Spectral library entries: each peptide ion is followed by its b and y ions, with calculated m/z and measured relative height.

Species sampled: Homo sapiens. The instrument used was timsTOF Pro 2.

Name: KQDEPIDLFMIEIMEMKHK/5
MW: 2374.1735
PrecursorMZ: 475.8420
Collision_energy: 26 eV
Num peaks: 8
458.74 999 y7^2
543.31 274 y4
579.80 741 y9^2
672.35 637 y5
718.86 814 y11^2
826.39 669 b7
939.48 733 b8
1045.52 419 y8

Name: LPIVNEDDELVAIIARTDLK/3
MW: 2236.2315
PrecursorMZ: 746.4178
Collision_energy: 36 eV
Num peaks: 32
260.20 775 y2
324.23 760 b3
375.22 362 y3
423.30 507 b4
465.29 688 y8^2
476.27 297 y4
500.81 905 y9^2
537.34 594 b5
550.35 803 y10^2
632.37 833 y5
666.38 405 b6
671.41 87 y12^2
703.41 659 y6
786.44 890 y14^2
816.49 507 y7
850.96 666 y15^2
881.49 456 b16^2
896.44 550 b8
907.98 999 y16^2
929.58 550 y8
932.01 825 b17^2
957.51 666 y17^2
989.53 456 b18^2
1000.61 948 y9
1014.05 876 y18^2
1025.48 615 b9
1062.58 760 y19^2
1099.68 348 y10
1138.56 528 b10
1212.77 405 y11
1308.67 290 b12
1341.81 543 y12

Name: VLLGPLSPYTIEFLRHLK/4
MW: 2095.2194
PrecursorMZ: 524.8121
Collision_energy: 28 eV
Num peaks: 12
397.26 597 y3
407.26 999 y6^2
480.32 494 b5
553.36 571 y4
578.85 428 y9^2
660.38 597 y10^2
708.90 413 y11^2
813.51 474 y6
886.00 606 y15^2
940.55 194 b9
942.54 403 y16^2
942.55 403 y7

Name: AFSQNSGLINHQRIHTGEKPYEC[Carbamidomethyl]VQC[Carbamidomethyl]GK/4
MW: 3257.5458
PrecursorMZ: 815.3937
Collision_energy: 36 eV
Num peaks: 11
306.14 682 b3
364.16 714 y3
548.25 602 b5
570.74 658 y9^2
692.30 412 b7
751.32 420 y6
778.35 999 y13^2
880.37 833 y7
1060.04 848 b19^2
1140.48 539 y9
1384.17 738 b24^2

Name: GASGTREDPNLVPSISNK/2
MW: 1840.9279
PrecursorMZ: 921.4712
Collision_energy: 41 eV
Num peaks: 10
348.19 509 y3
645.36 999 y6
659.31 385 b7
744.43 542 y7
774.34 849 b8
985.43 372 b10
1068.60 483 y10
1098.52 281 b11
1197.59 300 b12
1494.75 320 b15

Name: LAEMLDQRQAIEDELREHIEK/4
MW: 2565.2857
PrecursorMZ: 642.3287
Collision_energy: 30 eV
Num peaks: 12
314.17 999 b3
389.24 397 y3
445.21 410 b4
462.77 684 y7^2
558.30 255 b5
649.32 584 y10^2
705.86 657 y11^2
741.38 611 y12^2
924.53 219 y7
1005.01 59 y16^2
1053.57 579 y8
1089.53 465 b18^2